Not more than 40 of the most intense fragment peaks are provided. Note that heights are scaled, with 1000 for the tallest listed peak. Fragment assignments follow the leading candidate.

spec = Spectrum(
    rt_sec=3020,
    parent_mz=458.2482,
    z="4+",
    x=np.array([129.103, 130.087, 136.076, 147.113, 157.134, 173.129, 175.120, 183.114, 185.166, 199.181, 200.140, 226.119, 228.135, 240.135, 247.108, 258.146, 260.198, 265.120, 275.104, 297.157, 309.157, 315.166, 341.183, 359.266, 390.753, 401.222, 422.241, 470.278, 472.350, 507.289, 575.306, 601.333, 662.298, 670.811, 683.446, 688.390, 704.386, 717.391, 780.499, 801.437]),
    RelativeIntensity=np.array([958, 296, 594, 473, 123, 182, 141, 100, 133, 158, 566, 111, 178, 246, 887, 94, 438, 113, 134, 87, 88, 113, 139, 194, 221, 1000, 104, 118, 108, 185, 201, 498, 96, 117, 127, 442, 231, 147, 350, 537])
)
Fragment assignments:
y1-18: 129.10
immonium Y: 136.08
y1: 147.11
y2: 260.20
y7: 780.50
y1-17: 130.09
y7^2+: 390.75
y3: 359.27
int DKP: 341.18
b2-18: 275.10
y6: 683.45
y12^3+: 470.28
b11-18^2+: 670.81
a2: 265.12
y4: 472.35
int PPNL: 422.24
int PPN: 309.16
Proposed peptide: EYEKEQDKPPNLVLK (99%)
Theoretical neutral mass: 1828.9571 Da; Mass error: +3.6 ppm; Matched intensity: 41%; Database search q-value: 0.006; Species: Homo sapiens; Measured neutral mass: 1828.964 Da; Order taken from the database: E1-E3, K4-K8, P10-N11

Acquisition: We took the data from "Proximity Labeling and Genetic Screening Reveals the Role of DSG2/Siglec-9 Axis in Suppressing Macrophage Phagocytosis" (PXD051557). organism=Homo sapiens. Experimental condition: strain: A375 melanoma cell line; material: cells; extract: streptavidin enrichment of biotinylated proteins. For digestion, trypsin was used. MS2 spectra: HCD, acquired on Q Exactive.